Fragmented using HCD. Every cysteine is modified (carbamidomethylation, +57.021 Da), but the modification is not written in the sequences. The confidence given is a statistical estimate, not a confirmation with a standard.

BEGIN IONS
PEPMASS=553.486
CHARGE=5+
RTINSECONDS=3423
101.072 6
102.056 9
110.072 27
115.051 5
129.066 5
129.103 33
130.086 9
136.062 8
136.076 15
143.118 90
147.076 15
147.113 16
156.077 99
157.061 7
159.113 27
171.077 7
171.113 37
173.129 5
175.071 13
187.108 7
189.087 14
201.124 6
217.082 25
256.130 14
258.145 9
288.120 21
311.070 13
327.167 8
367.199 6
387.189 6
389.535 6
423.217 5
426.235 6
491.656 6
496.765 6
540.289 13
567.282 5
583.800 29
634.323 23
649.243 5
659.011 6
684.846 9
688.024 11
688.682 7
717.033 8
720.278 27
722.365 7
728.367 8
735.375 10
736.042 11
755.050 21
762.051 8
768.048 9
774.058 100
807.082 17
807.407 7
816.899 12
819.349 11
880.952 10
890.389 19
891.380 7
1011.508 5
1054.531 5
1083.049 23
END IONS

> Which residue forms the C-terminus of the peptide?
Residue: histidine (H).

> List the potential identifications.
1. GLSSVGGGSSTIKYTTTSSSSRKSYKH, probability 0.99

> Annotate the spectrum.
110.072 -> H immonium, 115.051 -> internal-GG, 136.076 -> Y immonium, 143.118 -> a(2), 147.076 -> internal-SS-CO, 156.077 -> y(1), 157.061 -> internal-SS-H2O, 159.113 -> internal-SV-CO, 171.077 -> internal-ST-H2O, 171.113 -> b(2), 173.129 -> internal-LS-CO, 175.071 -> internal-SS, 187.108 -> internal-SV, 189.087 -> internal-ST, 201.124 -> internal-LS, 258.145 -> b(3), 327.167 -> b(4)-H2O, 389.535 -> y(10)(3+), 423.217 -> y(11)(3+), 426.235 -> b(5)-H2O, 496.765 -> y(8)(2+), 540.289 -> y(9)(2+), 583.800 -> y(10)(2+), 634.323 -> y(11)(2+), 659.011 -> y(17)(3+), 684.846 -> y(12)(2+), 688.024 -> y(18)(3+), 717.033 -> y(19)(3+), 735.375 -> y(13)(2+), 736.042 -> y(20)(3+), 755.050 -> y(21)(3+), 774.058 -> y(22)(3+), 807.082 -> y(23)(3+), 816.899 -> y(14)(2+), 880.952 -> y(15)(2+)

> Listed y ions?
y1, y8, y9, y10, y11, y12, y13, y14, y15, y17, y18, y19, y20, y21, y22 and y23.